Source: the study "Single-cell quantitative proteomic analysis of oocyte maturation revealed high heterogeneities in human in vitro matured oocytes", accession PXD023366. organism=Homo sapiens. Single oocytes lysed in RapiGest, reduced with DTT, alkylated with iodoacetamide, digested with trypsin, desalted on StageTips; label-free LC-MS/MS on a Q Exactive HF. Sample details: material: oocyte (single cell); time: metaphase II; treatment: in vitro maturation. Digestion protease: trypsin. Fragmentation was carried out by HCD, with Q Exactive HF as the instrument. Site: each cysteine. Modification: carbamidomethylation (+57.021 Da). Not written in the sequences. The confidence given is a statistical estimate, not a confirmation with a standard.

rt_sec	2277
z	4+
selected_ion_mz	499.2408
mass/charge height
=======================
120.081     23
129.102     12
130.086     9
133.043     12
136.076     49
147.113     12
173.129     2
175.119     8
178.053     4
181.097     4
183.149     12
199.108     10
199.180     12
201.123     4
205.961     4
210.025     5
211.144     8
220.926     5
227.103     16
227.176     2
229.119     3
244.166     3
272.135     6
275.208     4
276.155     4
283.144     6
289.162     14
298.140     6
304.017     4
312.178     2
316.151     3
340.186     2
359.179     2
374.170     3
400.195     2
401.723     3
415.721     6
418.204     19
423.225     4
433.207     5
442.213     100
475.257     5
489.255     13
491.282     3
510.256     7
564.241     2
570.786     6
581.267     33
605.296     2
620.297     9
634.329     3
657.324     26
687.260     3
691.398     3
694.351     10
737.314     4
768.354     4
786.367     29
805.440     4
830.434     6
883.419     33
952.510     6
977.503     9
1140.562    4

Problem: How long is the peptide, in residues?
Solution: 15 residues long.

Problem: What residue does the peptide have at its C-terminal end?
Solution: Arginine, symbol R.

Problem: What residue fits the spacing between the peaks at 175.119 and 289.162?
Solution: The residue mass of asparagine (N) is 114.043, which matches the gap of 114.043.

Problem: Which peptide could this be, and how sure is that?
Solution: LTHHMPLFYCLYENR
Certainty: 99%

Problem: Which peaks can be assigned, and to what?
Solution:
136.076	Y immonium
581.267	y4
120.081	F immonium
418.204	y3
289.162	y2
489.255	b4
133.043	C(cam) immonium
694.351	y5
977.503	b8
620.297	b5
175.119	y1
570.786	b9^2+
415.721	b7^2+
272.135	y2-NH3
830.434	b7
1140.562	b9
359.179	b6^2+
400.195	y3-H2O
564.241	y4-NH3
Likely also present: LPEFSFEK (2+), giving y1 147.113, b2 211.144, y2 276.155, b3 340.186, y3 423.225, y4 510.256, y5 657.324, y6 786.367, y7 883.419